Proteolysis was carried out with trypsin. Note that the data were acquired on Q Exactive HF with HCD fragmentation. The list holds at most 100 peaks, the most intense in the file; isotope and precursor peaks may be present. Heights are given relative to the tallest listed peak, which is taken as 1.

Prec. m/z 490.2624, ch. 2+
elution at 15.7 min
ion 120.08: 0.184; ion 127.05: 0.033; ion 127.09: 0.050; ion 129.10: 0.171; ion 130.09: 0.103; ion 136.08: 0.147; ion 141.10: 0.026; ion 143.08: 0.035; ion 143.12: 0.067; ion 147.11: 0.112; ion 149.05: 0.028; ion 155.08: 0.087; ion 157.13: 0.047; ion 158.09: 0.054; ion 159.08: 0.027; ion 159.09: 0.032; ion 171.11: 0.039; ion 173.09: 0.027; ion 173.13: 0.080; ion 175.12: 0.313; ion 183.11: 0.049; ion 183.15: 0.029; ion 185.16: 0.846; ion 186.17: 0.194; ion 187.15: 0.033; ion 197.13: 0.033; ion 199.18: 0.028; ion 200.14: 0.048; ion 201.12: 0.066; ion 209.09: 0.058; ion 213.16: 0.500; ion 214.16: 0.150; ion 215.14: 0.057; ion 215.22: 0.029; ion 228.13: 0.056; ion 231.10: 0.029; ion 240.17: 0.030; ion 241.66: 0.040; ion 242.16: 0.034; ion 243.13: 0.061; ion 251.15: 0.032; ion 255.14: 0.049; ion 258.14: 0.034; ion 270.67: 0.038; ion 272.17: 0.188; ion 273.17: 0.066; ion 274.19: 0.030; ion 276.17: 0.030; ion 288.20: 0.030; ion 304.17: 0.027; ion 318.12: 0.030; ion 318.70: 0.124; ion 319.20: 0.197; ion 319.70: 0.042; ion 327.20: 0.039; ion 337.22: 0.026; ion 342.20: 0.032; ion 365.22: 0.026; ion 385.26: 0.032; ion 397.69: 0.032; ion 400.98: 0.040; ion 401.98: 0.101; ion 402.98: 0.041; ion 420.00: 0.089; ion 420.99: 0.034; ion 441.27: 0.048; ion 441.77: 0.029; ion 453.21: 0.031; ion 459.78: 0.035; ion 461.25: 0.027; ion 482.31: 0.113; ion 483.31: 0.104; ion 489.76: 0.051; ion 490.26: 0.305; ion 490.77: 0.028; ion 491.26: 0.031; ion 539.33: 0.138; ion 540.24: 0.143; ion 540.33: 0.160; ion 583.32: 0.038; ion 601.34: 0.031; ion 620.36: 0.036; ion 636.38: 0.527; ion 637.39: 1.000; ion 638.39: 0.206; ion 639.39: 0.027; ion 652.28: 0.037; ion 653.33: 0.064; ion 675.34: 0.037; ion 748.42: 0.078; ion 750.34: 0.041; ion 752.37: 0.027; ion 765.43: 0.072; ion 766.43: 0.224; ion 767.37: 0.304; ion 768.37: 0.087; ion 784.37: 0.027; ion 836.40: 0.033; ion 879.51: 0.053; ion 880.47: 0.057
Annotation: y1 +R = 175.12, y3 +YD = 453.21, y4 +S = 540.24, y5 +I = 653.33, y6 +N = 767.37, y7 +L = 880.47, b2 +VL = 213.16, b3 +N = 327.20, y1-NH3 = 158.09, y6-NH3 = 750.34, a2 = 185.16, prec++ = 490.26, Imm-Y = 136.08, a2 iso1 = 186.17, b2 iso1 = 214.16, y6 iso1 = 768.37
Interpretation: VLNISYDR
Chance of being right: 99%
Alternative assignments: none close
Mods: none
Chemical formula: C43H70N12O14
Mass error: -3.3 ppm
Share of listed intensity explained: 34%
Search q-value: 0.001